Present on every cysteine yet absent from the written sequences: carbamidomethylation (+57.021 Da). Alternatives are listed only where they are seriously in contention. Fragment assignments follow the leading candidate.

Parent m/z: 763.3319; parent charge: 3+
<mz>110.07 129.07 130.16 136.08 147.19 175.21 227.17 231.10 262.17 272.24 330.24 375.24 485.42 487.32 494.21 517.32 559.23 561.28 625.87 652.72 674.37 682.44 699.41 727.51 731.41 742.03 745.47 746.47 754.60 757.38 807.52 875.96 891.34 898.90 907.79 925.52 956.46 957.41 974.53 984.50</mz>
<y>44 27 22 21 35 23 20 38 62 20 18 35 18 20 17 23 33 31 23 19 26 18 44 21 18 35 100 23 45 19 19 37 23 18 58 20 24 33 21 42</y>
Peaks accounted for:
- immonium H, 110.07
- y1-H2O, 129.07
- immonium Y, 136.08
- y1, 147.19
- y2, 262.17
- y3, 375.24
- b5, 559.23
- b9²⁺, 561.28
- b10²⁺, 625.87
- y11²⁺, 652.72
- b6, 674.37
- b11²⁺, 699.41
- precursor-H2O³⁺, 757.38
- b13²⁺, 807.52
- y8, 891.34
- b15-H2O²⁺, 898.90
- b15²⁺, 907.79
- a8, 956.46
- b16²⁺, 957.41
- b8, 984.50
Candidates: {"TREGN[+0.9840]DFYHEM[+15.9949]TDSNVIDK": "highly likely"}
Modifications: deamidation on N5 and oxidation on M11; Monoisotopic mass: 2286.9699 Da; Error: +1.7 ppm; Share of listed intensity explained: 53%; Bond coverage: 11 of 18; Measured neutral mass: 2286.974 Da; Order not shown by the fragments: T1-N5, F7-Y8, T12-D13, S14-N15

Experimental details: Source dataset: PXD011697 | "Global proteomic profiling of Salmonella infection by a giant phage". Sample details: organism: Salmonella enterica serovar Typhimurium; material: cells; medium: M9CA medium with glucose. Proteolysis was carried out with trypsin. The spectra were recorded on Orbitrap Fusion Lumos. MS2 resolution: low (0.5 m/z tolerance).